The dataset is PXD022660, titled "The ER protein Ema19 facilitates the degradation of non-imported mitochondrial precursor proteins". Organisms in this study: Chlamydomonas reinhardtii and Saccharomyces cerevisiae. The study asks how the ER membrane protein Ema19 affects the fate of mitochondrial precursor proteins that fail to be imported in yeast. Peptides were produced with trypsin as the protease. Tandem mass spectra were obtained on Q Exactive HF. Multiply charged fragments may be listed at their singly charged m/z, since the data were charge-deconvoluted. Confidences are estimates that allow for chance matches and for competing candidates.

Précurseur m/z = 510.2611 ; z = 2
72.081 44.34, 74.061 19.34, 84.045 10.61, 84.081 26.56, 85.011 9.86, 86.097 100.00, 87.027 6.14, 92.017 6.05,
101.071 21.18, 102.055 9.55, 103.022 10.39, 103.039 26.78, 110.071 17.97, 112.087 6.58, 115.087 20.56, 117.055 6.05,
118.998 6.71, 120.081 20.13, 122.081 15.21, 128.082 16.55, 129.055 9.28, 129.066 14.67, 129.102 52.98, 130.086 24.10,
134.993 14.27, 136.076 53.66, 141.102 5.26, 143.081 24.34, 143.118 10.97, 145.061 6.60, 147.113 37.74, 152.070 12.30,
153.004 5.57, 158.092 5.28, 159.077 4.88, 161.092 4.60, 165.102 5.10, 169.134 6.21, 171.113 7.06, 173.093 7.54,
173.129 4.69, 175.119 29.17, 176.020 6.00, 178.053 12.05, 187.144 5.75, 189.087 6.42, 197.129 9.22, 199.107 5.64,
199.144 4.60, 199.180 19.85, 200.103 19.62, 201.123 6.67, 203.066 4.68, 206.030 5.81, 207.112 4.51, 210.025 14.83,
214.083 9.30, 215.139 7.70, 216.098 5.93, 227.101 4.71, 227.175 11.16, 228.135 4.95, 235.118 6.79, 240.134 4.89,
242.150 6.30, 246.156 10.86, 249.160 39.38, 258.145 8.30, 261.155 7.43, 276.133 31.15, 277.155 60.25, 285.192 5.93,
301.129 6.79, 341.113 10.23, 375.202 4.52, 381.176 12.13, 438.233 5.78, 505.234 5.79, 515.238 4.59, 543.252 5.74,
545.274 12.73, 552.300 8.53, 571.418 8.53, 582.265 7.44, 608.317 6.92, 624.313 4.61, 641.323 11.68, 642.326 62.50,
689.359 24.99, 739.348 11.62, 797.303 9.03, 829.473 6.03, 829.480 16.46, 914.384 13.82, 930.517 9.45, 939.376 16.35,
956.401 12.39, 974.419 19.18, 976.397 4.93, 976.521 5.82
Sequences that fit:
- [Carbamyl]-TSVHYLEK: 50%
Observed mass: 1018.508 Da
What each peak is: 86.097: imm. L/I, 136.076: imm. Y, 129.102: y1-H2O, 72.081: imm. V, 147.113: y1, 84.081: imm. K-NH3, 689.359: y5, 130.086: y1-NH3, 74.061: imm. T, 110.071: imm. H, 84.045: imm. E-H2O, 102.055: imm. E, 214.083: b2-H2O, 552.300: y4, 258.145: y2-H2O, 145.061: b1, 438.233: y7^2, 543.252: HYLE internal